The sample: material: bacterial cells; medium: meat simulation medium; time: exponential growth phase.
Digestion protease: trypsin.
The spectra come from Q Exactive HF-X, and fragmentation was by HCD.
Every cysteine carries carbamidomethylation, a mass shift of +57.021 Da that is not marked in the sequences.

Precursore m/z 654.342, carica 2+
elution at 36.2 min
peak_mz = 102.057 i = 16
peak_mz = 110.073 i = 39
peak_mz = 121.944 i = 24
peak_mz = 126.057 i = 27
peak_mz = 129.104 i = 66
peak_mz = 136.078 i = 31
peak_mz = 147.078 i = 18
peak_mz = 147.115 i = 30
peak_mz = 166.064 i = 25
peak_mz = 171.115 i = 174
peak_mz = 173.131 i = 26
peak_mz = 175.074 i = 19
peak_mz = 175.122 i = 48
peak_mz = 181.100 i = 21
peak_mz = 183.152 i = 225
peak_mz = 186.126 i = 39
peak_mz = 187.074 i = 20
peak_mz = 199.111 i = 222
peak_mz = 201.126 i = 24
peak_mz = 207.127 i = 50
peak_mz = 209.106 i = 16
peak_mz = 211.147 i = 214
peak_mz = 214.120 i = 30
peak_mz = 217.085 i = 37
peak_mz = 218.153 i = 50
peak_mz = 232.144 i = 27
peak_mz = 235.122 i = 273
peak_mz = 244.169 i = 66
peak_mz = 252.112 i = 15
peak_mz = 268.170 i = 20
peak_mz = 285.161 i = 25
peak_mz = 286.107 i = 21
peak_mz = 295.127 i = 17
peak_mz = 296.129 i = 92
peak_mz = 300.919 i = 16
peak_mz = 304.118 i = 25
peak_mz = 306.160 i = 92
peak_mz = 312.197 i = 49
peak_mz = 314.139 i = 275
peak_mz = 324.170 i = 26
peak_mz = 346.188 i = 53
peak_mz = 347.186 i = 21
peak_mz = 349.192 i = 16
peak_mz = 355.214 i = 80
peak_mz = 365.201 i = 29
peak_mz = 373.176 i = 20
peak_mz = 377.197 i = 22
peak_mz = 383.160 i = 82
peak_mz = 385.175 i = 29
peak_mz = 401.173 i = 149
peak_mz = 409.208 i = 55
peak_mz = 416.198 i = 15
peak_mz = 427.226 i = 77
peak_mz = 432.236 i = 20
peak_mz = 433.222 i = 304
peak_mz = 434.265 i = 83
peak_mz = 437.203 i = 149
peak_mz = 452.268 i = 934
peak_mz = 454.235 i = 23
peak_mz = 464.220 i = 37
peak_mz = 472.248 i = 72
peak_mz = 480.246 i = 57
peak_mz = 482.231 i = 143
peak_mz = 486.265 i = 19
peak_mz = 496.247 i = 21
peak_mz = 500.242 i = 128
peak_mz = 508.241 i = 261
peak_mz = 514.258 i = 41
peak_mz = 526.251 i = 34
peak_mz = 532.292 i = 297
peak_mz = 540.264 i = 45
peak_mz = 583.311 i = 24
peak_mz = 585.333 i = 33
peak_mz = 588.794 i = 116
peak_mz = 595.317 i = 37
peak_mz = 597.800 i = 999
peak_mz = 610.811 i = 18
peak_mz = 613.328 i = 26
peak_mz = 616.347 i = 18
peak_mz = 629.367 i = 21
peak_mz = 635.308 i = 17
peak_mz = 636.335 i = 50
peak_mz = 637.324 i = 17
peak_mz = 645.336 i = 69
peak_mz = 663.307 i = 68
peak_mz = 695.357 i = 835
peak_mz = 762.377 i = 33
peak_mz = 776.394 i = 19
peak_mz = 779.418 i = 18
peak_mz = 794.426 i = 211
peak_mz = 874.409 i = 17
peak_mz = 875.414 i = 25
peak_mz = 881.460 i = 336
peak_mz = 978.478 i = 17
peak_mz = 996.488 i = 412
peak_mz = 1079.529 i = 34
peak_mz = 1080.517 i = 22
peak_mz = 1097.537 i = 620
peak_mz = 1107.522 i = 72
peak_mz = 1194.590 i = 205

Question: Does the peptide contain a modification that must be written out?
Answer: No, none to report.

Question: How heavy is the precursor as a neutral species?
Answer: 1306.669 Da, where the mass equals 2 times (m/z − 1.00728).

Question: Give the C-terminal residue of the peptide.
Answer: Residue: arginine (R).

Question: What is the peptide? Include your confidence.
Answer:
1) IPTDSVYVSNGR, 0.99

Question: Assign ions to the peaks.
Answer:
y11++: 597.800
y6: 695.357
y10: 1097.537
y9: 996.488
y8: 881.460
y4: 433.222
y5: 532.292
internal PTD: 314.139
a2: 183.152
internal PT: 199.111
b2: 211.147
y7: 794.426
y11: 1194.590
internal PT-CO: 171.115
internal PTDS: 401.173
internal PTDSV: 500.242
y11-H2O++: 588.794
internal PTD-H2O: 296.129
b4: 427.226
precursor-H2O++: 645.336
internal PTDSVY: 663.307
y3: 346.188
b3: 312.197
y1: 175.122
y10-H2O++: 540.264
b5: 514.258
b6-H2O: 595.317
internal TD: 217.085
internal YVSN: 464.220
y10-H2O: 1079.529
a6: 585.333
imm(Y): 136.078
y2: 232.144
b6: 613.328
internal TDS: 304.118
y10-NH3: 1080.517
internal PT-H2O: 181.100
b5-H2O: 496.247
internal TDS-H2O: 286.107
b7: 776.394
a5: 486.265
y9-H2O: 978.478
y4-NH3: 416.198

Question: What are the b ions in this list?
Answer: b2, b3, b4, b5, b6 and b7.

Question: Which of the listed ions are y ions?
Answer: y1, y2, y3, y4, y5, y6, y7, y8, y9, y10 and y11.

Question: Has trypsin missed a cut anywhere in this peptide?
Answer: Zero.